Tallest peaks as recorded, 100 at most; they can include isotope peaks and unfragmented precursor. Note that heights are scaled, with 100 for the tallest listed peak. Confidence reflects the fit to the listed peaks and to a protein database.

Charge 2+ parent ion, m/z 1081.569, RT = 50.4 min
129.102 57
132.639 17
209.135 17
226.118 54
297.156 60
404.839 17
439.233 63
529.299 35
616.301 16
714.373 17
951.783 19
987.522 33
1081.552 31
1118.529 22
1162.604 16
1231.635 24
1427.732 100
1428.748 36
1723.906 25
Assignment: FKYPQAPVIMGNTSVGPEVK, probability 90%
Modifications: none | Chemical formula: C99H156N24O28S | Share of listed intensity explained: 74% | Bond coverage: 6 of 19 | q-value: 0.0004 | Protein: Aldehyde oxidase (AOX1, Q06278) | Measured neutral mass: 2161.123 Da
Annotation: y5 (529.299), y10 (987.522), y11 (1118.529), y12 (1231.635), y14 (1427.732), y14++ (714.373), y17 (1723.906), b3 (439.233), y1-H2O (129.102), PQ internal (226.118), PQA internal (297.156)

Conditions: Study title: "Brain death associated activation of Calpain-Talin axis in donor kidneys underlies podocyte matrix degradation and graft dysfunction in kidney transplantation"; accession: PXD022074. organism=Homo sapiens. Sample details: run type: fraction series; material: kidney cortex biopsy, pooled; fraction: gel slice 06. Peptides were generated by digestion with trypsin. Spectra were acquired on Q Exactive HF.